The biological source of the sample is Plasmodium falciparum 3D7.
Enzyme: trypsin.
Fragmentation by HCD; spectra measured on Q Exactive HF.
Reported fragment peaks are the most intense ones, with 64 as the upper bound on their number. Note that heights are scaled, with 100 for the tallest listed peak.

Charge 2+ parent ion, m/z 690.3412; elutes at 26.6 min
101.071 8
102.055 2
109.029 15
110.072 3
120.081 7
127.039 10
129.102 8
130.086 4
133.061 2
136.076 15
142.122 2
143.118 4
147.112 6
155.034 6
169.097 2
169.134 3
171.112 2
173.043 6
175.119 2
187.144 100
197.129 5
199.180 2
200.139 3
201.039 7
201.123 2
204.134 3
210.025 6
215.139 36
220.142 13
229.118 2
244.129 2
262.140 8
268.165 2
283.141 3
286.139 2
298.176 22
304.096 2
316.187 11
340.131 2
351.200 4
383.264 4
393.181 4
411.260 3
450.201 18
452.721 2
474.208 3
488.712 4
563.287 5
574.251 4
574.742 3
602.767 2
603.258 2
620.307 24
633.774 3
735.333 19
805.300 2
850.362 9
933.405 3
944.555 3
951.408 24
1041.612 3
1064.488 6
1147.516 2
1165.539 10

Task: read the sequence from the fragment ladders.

The precursor's neutral mass is 1378.668 Da, given m/z 690.3412 and charge 2+.

Reading the y ions from the C-terminus, with water plus a proton (19.018) as the start:
y1 147.112: +128.094 = K
y2 262.140: +115.028 = D
y3 393.181: +131.041 = M
y4 450.201: +57.020 = G
y5 563.287: +113.086 = L/I
y6 620.307: +57.020 = G
y7 735.333: +115.026 = a gap consistent with D
y8 850.362: +115.029 = D
y9 951.408: +101.046 = T
y10 1064.488: +113.080 = L/I
y11 1165.539: +101.051 = T
The gap from the last y ion to the whole peptide (MH+) is 214.14, which corresponds to perhaps L/I + T (order unknown)

Start at 1.007 (a proton) and follow the b series from the N-terminus:
b2 215.139: +214.132 = perhaps L/I + T (order unknown)
b3 316.187: +101.048 = T

So far the sequence reads [gap 214.132]TLTD[gap 115.026]GLGMDK, with masses in place of the unread parts. I and L are not distinguished.

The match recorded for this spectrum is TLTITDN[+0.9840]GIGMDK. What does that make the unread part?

The gap of 214.132 is TL, calculated 214.132.
The gap of 115.026 is N[+0.9840], calculated 115.027.
Its calculated mass is 1378.665 Da, and the precursor gives 1378.668.

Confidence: confident, 99%
Assignments: a2 187.144; b2 215.139; y9 951.408; y6 620.307; b3-H2O 298.176; y7 735.333; y4 450.201; b3 316.187; y11 1165.539; y8 850.362; y1-H2O 129.102; y2 262.140; y1 147.112; y10 1064.488; y5 563.287; b2-H2O 197.129; GI-CO internal 143.118; y1-NH3 130.086; y3 393.181; b4-H2O 411.260; y9-H2O 933.405; y2-H2O 244.129; GMD internal 304.096; GI internal 171.112; N[+0.9840]GI internal 286.139